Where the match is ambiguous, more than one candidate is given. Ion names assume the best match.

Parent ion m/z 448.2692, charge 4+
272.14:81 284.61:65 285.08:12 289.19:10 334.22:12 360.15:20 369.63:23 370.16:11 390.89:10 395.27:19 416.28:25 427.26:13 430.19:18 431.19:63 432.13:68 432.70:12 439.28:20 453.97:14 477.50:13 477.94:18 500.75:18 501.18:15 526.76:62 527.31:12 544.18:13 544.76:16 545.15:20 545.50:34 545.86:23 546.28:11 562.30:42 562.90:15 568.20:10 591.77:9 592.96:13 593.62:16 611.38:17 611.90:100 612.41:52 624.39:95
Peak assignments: y3 +GGR = 289.19; y4 +A = 360.15; y5 +A = 431.19; y6 +H = 568.20; y6^2 = 284.61; y7^2 +V = 334.22; y9^2 +DA = 427.26; b5^2 = 562.30; b6^2 +V = 611.90; y8^2 or b1^2 = 369.63; y10^2 or b8^3 = 477.94; y11^2 or b4^2 = 527.31
Proposed peptide: [TMTpro]-K[TMTpro]VTDAVHAAGGR (99%)
Modified residues: a TMTpro tag on the N-terminus and a TMTpro tag on K1; Chemical formula: C65[13C]14H134N20[15N]4O22; Monoisotopic mass: 1789.0456 Da; Bond coverage: 6 of 11; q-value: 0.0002

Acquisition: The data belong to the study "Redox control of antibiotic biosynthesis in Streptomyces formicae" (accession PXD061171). Sample source (organism): Streptomyces formicae. Recorded for this sample: material: whole-cell biomass; medium: SFM agar; time: 5 days growth. Digested with trypsin. MS instrument: Orbitrap Eclipse | fragmentation: CID. Fragments were measured at unit resolution, so match them within 0.5 m/z.